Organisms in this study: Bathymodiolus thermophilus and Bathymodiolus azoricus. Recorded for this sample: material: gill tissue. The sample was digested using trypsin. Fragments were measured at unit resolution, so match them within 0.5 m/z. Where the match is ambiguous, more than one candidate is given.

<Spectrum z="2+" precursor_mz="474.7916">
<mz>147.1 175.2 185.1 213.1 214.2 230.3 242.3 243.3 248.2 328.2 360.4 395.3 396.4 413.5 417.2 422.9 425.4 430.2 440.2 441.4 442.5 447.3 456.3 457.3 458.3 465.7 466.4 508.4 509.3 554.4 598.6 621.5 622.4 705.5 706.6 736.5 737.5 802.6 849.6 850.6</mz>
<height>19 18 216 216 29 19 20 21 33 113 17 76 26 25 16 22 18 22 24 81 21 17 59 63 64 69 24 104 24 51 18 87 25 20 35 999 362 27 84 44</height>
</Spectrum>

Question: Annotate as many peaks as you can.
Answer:
| m/z | ion |
|---|---|
| 248.2 | y2+ +TK |
| 395.3 | y3+ +F |
| 508.4 | y4+ +I |
| 621.5 | y5+ +L |
| 736.5 | y6+ +D |
| 849.6 | y7+ +L |
| 213.1 | b2+ +VL |
| 328.2 | b3+ +D |
| 441.4 | b4+ +L |
| 554.4 | b5+ +I |
| 802.6 | b7+ +FT |
| 185.1 | a2+ |
| 396.4 | y3+ isotope |
| 442.5 | b4+ isotope |
| 509.3 | y4+ isotope |
| 622.4 | y5+ isotope |
| 737.5 | y6+ isotope |
| 850.6 | y7+ isotope |

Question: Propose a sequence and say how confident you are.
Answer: VLDLIFTK
Est. probability: 99%

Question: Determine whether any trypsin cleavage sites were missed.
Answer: It has none.

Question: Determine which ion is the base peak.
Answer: The signal at m/z 736.5 is annotated y6+: the last 6 residues (DLIFTK), charge 1+.